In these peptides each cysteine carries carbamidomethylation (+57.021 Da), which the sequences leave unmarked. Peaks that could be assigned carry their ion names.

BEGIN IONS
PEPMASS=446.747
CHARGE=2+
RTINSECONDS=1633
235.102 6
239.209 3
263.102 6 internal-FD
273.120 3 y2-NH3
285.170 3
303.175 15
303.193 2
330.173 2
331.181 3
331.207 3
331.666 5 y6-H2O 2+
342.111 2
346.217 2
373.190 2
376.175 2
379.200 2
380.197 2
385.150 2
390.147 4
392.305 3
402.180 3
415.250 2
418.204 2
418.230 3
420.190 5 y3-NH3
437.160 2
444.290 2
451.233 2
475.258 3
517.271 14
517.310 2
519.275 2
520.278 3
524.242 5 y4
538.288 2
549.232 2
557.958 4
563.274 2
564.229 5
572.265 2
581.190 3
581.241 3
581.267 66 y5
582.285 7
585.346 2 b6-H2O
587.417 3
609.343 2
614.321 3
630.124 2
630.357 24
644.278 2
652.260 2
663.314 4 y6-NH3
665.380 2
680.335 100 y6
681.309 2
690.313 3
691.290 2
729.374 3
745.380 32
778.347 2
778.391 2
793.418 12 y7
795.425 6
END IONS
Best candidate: VLVGSFDR
Chance of being right: 99%
Chemical formula: C40H65N11O12
Calculated monoisotopic mass: 891.4814 Da
Matched intensity: 49%
Source protein: Alanine racemase (alr, Q9A7Q9)
Protein positions: 145-152
Measured neutral mass: 891.479 Da
Order not shown by the fragments: S5-R8

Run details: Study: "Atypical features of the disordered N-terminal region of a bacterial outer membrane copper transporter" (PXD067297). Taxon: Caulobacter vibrioides NA1000. Recorded for this sample: strain: NA1000; medium: PYE. Enzyme used for proteolysis: trypsin. Mass spectrometer: timsTOF Pro.